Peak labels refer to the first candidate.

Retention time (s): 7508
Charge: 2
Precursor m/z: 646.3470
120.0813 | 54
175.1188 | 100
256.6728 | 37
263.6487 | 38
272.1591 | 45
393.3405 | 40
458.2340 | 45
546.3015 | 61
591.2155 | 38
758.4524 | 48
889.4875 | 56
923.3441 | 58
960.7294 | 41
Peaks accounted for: y1 (175.12), b3 (272.16), y5 (546.30), y7 (758.45), y8 (889.49)
Call: TGLMMLVGSINR
Est. probability: 90%
Next best: n/a
Modifications: none
Elemental formula: C54H98N16O16S2
Intensity explained: 47%
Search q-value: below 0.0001
Source protein: NADH dehydrogenase (ndh, B4EVE9)
Location: 415-426
Species: Proteus mirabilis
Neutral mass: 1290.679 Da
Order not shown by the fragments: T1-L3, L6-V7, G8-N11

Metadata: The study covers Candida albicans and Proteus mirabilis HI4320. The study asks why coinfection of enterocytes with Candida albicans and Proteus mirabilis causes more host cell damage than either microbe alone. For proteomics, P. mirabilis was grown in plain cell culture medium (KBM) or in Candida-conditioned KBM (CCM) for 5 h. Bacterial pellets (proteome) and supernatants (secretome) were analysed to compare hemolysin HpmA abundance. Recorded for this sample: strain: HI4320; medium: KBM cell culture medium; treatment: none (unconditioned medium); time: 5 h. The peptides come from proteins digested with trypsin. Instrument used: Q Exactive HF.